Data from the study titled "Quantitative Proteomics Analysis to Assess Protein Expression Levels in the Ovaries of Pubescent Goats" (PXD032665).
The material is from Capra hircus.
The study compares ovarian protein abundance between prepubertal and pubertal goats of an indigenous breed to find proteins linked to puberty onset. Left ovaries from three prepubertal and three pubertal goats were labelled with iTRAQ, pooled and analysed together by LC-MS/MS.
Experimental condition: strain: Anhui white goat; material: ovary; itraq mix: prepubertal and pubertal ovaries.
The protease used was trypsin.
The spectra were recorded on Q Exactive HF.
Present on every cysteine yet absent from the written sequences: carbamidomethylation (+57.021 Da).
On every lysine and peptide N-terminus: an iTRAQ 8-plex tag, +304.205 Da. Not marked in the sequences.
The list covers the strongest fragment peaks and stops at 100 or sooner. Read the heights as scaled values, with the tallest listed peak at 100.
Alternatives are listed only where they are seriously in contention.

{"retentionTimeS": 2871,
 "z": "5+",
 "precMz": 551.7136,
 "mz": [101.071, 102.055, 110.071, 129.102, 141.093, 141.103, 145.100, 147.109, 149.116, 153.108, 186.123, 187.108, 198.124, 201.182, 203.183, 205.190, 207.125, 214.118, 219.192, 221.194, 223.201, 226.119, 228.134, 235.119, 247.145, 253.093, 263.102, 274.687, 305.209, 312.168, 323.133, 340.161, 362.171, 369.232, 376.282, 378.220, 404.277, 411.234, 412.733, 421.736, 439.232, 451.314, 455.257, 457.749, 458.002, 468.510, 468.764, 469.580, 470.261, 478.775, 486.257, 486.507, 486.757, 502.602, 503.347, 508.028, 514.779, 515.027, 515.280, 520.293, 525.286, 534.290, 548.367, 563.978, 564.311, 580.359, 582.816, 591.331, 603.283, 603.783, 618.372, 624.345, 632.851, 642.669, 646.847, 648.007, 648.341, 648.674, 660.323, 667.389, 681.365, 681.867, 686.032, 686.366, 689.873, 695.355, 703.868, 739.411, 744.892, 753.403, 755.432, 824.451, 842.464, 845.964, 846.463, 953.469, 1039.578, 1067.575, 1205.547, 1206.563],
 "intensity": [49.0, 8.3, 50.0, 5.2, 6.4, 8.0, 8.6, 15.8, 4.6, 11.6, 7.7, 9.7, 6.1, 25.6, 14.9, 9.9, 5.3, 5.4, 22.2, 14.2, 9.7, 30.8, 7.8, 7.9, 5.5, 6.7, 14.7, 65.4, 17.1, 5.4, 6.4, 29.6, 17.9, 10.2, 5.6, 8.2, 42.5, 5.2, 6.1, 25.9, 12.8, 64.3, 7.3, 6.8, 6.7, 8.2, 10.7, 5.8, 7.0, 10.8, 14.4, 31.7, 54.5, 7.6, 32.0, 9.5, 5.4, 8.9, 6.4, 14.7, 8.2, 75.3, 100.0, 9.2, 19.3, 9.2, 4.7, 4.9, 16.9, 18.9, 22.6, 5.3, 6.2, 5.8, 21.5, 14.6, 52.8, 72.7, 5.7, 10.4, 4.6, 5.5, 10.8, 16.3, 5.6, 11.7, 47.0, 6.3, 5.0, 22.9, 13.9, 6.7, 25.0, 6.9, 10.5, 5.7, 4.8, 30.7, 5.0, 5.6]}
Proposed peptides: {"VVN[Deamidated]HSPQPQNVVFDVQIPK": "99%"}
PTMs: deamidation on N3
Chemical formula: C111[13C]14H200N32[15N]2O35
Mass error: -0.3 ppm
Matched intensity: 54%
Bond coverage: 13 of 18
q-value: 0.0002
Measured neutral mass: 2753.532 Da
Stretches of unproven order: V12-I17
Marked peaks: 101.07 = imm Q | 110.07 = imm H | 186.12 = internal-NV-CO | 198.12 = internal-PQ-CO | 214.12 = internal-NV | 226.12 = internal-PQ | 228.13 = internal-VQ | 247.15 = internal-VF | 253.09 = internal-N[Deamidated]H | 263.10 = internal-FD | 274.69 = y2++ | 305.21 = intact tag | 340.16 = internal-PQN | 362.17 = internal-VFD | 376.28 = a1 | 378.22 = b4++ | 404.28 = b1 | 412.73 = b5-H2O++ | 421.74 = b5++ | 451.31 = y1 | 470.26 = b6++ | 503.35 = b2 | 525.29 = b7-H2O++ | 534.29 = b7++ | 548.37 = y2 | 582.82 = b8++ | 618.37 = b3 | 646.85 = b9++ | 695.36 = b10-NH3++ | 703.87 = b10++ | 744.89 = b11-NH3++ | 753.40 = b11++ | 755.43 = b4 | 824.45 = b5-H2O | 842.46 = b5 | 1039.58 = a7 | 1067.58 = b7